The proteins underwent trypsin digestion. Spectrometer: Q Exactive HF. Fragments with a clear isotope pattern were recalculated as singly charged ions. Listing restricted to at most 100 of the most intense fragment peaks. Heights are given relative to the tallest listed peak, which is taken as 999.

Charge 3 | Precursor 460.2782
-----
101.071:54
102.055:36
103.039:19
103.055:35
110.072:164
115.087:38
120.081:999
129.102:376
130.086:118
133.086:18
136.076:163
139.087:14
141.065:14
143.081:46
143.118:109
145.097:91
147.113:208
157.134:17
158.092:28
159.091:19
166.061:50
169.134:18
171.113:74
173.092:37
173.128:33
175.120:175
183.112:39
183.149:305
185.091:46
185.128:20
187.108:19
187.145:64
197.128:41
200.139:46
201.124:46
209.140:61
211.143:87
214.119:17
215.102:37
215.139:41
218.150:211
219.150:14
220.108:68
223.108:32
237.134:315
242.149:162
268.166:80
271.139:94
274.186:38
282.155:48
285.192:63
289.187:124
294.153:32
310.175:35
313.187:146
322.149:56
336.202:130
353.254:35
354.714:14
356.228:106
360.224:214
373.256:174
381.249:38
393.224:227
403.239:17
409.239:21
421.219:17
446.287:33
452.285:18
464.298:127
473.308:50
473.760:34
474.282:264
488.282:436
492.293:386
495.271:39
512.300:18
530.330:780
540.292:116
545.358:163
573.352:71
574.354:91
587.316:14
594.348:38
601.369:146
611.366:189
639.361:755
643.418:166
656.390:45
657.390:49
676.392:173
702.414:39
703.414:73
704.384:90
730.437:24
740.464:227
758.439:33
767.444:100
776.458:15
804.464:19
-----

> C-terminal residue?
K (lysine).

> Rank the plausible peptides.
VHVGVFPIGIAAAK
Probability correct: 99%

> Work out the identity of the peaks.
  110.072 imm. H
  115.087 int AA-28
  120.081 imm. F
  129.102 y1-18
  130.086 y1-17
  143.081 int AA
  143.118 int IG-28
  145.097 y3^2
  147.113 y1
  157.134 int IA-28
  171.113 int IG
  183.149 int PI-28
  185.128 int IA
  200.139 y2-18
  201.124 y2-17
  209.140 a2
  211.143 int PI
  214.119 int AAA
  218.150 y2
  237.134 b2
  242.149 int GIA
  268.166 int PIG
  289.187 y3
  313.187 int GIAA
  336.202 b3
  360.224 y4
  381.249 int PIGI
  393.224 b4
  452.285 int PIGIA
  464.298 a5
  473.308 y5
  474.282 b5-18
  492.293 b5
  530.330 y6
  611.366 a6
  639.361 b6
  643.418 y7
  740.464 y8

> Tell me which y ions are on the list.
y1, y2, y3, y4, y5, y6, y7 and y8.